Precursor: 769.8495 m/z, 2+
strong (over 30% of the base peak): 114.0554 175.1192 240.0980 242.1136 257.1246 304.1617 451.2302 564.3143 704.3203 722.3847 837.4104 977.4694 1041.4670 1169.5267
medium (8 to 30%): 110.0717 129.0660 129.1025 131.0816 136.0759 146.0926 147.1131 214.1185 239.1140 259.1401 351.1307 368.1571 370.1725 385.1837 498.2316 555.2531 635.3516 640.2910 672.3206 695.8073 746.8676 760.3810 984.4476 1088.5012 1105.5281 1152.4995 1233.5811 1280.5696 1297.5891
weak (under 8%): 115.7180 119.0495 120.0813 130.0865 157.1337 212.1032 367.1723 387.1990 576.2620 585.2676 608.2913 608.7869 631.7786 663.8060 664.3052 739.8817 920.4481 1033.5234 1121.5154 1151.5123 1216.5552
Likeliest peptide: (ac)-AQQQGM(ox)DSALFER (prob. 99%)
Modified residues: acetylation on the N-terminus and oxidation on M6
Calculated mass: 1537.6831 Da
Precursor error: +0.9 ppm
Intensity explained: 72%
Backbone bonds with an ion: 12 of 12
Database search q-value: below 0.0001
From protein: Phagocyte signaling-impaired protein (psidin, Q9VDQ7)
Protein's organism: Drosophila melanogaster
Measured neutral mass: 1537.684 Da
Stretches of unproven order: none
What each peak is: 175.1192 [y(1)], 304.1617 [y(2)], 451.2302 [y(3)], 564.3143 [y(4)], 635.3516 [y(5)], 722.3847 [y(6)], 837.4104 [y(7)], 984.4476 [y(8)], 1041.4670 [y(9)], 1169.5267 [y(10)], 585.2676 [y(10)^2+], 1297.5891 [y(11)], 114.0554 [b(1)], 242.1136 [b(2)], 370.1725 [b(3)], 498.2316 [b(4)], 555.2531 [b(5)], 920.4481 [y(8)-CH4SO], 977.4694 [y(9)-CH4SO], 1105.5281 [y(10)-CH4SO], 1151.5123 [y(10)-H2O], 1152.4995 [y(10)-NH3], 576.2620 [y(10)-H2O^2+], 1233.5811 [y(11)-CH4SO], 1280.5696 [y(11)-NH3], 640.2910 [y(11)-H2O^2+], 704.3203 [y(12)-H2O^2+], 214.1185 [a(2)], 257.1246 [int(QQ)], 385.1837 [int(QQQ)], 120.0813 [imm F]

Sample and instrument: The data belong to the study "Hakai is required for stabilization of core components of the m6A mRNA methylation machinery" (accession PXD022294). Material from Drosophila melanogaster was analysed. Sample conditions: strain: S2R+; material: cells; genotype: control knockdown (lacZ dsRNA). Enzyme: trypsin. Acquisition: HCD on Q Exactive Plus.